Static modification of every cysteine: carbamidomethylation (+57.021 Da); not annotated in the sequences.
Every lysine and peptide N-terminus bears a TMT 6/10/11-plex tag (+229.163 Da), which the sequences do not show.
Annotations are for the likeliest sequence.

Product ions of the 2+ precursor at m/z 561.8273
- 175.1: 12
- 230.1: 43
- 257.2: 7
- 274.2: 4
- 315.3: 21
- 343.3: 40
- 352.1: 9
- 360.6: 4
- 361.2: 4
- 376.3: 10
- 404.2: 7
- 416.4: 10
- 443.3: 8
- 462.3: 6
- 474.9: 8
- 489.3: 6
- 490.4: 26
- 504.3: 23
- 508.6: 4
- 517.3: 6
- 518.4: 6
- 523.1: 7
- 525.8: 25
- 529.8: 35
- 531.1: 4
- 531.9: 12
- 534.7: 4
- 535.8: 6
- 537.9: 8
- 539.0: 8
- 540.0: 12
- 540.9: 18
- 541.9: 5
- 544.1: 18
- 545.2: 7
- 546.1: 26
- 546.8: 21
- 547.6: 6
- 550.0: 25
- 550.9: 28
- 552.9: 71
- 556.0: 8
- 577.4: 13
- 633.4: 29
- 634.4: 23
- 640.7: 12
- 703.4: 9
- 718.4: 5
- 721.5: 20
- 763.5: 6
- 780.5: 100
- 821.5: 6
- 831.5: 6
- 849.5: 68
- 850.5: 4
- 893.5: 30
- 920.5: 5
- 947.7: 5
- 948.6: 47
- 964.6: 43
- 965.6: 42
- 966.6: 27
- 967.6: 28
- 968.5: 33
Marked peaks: 175.1: y1 +R | 274.2: y2 +V | 489.3: y4 +SQ | 633.4: y6 +SG | 780.5: y7 +F | 343.3: b1 +L | 490.4: b2 +F | 577.4: b3 +S | 721.5: b5 +GS | 849.5: b6 +Q | 948.6: b7 +V | 257.2: y2-NH3 | 763.5: y7-NH3 | 703.4: b5-H2O | 831.5: b6-H2O | 315.3: a1 | 821.5: a6 | 552.9: precursor-H2O++ | 850.5: b6 M+1
Match: LFSGSQVR
Confidence: 0.99
Chemical formula: C47[13C]4H84N13[15N]O14; Theoretical neutral mass: 1121.6396 Da; Matched intensity: 42%; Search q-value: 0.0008; Protein: Glutamyl-tRNA(Gln) amidotransferase subunit B, mitochondrial (GATB, O75879); Protein positions: 81-88; Species: Homo sapiens; Observed mass: 1121.640 Da; Order not shown by the fragments: none

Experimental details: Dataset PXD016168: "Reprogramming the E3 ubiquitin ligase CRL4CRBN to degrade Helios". organism=Homo sapiens. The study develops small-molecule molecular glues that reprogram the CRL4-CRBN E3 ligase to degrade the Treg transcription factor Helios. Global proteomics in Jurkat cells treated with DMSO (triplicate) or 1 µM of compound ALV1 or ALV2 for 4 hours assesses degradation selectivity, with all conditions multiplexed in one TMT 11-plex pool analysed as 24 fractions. Sample details: run type: fraction series; strain: Jurkat; material: cells; health: T-cell acute lymphoblastic leukemia cell line; time: 4 hours; tmt channels: vehicle (DMSO) x3, ALV1 1 µM, ALV2 1 µM; fraction: 15. The digesting enzyme was trypsin. Instrument used: Orbitrap Fusion Lumos. Fragmentation used: CID. Fragment masses are of low resolution, good to about 0.5 m/z.